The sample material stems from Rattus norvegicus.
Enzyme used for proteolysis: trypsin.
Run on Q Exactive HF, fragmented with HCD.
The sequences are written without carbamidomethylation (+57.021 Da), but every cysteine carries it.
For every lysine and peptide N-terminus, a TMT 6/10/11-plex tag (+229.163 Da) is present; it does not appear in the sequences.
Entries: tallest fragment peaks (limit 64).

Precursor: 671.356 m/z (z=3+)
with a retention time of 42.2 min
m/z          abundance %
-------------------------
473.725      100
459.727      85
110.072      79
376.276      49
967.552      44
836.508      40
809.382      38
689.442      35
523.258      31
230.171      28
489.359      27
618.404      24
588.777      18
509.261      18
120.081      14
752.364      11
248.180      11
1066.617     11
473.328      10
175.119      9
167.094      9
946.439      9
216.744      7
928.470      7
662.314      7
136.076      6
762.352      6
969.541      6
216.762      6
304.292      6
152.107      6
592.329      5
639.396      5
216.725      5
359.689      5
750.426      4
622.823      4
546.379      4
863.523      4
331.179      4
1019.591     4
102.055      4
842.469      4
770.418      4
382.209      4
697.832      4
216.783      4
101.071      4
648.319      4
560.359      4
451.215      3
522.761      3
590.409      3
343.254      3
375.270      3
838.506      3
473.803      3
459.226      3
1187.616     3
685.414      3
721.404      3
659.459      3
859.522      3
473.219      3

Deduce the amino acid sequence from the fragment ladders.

The precursor m/z of 671.356 at charge 3+ translates to a neutral mass of 2011.046 Da.

y-ion series, C-terminus onward, starting at 19.018 (water plus a proton):
y1 376.276: +357.258 = K(+229.16)
y2 489.359: +113.083 = L/I
y3 618.404: +129.045 = E
y4 689.442: +71.038 = A
y5 836.508: +147.066 = F
y6 967.552: +131.044 = M
y7 1066.617: +99.065 = V
Going from the last y ion to the whole peptide (MH+): 945.44 = an unassigned stretch

b series read N-terminus first; origin at a proton (1.007):
b? 592.329: +591.322 = an unassigned stretch
b? 752.364: +160.035 = C(+57.02)
b? 809.382: +57.018 = G
b? 946.439: +137.057 = H

These steps get as far as [gap 591.322]CGHVMFAELK, leaving the gaps open. L = Leu or Ile.

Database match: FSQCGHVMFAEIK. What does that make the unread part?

- (tmt)-FSQ: calculated 591.322, observed 591.322
Whole peptide: calculated 2011.043 Da, measured 2011.046.

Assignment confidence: 99%
Assignments:
ion	m/z
b6^2+	473.73
immonium H	110.07
y1	376.28
y6	967.55
y5	836.51
b5	809.38
y4	689.44
b7^2+	523.26
cleaved tag	230.17
y2	489.36
y3	618.40
b8^2+	588.78
immonium F	120.08
b4	752.36
y7	1066.62
b6	946.44
b9^2+	662.31
b11^2+	762.35
b3	592.33
immonium E	102.06
b10^2+	697.83
immonium Q	101.07